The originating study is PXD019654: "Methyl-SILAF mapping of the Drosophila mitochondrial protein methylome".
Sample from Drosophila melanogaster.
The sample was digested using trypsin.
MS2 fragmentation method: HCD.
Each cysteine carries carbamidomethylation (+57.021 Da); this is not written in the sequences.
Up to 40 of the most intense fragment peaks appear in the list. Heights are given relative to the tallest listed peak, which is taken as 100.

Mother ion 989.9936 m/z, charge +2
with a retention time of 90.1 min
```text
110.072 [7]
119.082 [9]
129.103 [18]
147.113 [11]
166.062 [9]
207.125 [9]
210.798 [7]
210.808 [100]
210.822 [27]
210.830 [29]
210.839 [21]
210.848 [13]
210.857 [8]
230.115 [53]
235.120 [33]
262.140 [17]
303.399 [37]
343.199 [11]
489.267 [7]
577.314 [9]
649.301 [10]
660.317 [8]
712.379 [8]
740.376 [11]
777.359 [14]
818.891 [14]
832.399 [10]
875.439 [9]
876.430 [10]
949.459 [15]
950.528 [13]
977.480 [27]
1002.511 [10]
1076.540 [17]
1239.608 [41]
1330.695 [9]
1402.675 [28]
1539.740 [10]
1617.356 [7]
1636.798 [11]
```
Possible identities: {"TQLPHYYVTVQCQVDK": "confident"}
Calculated monoisotopic mass: 1977.9618 Da
Cleavages seen: 13 of 15
Peak identities: 147.113 y1; 262.140 y2; 489.267 y4; 649.301 y5; 777.359 y6; 876.430 y7; 977.480 y8; 1076.540 y9; 1239.608 y10; 1402.675 y11; 1539.740 y12; 1636.798 y13; 818.891 y13^2+; 875.439 y14^2+; 230.115 b2; 343.199 b3; 577.314 b5; 740.376 b6; 1002.511 b8; 1330.695 b11; 129.103 y1-H2O; 712.379 a6; 207.125 PH-CO internal; 235.120 PH internal; 660.317 PHYYV internal; 110.072 immonium H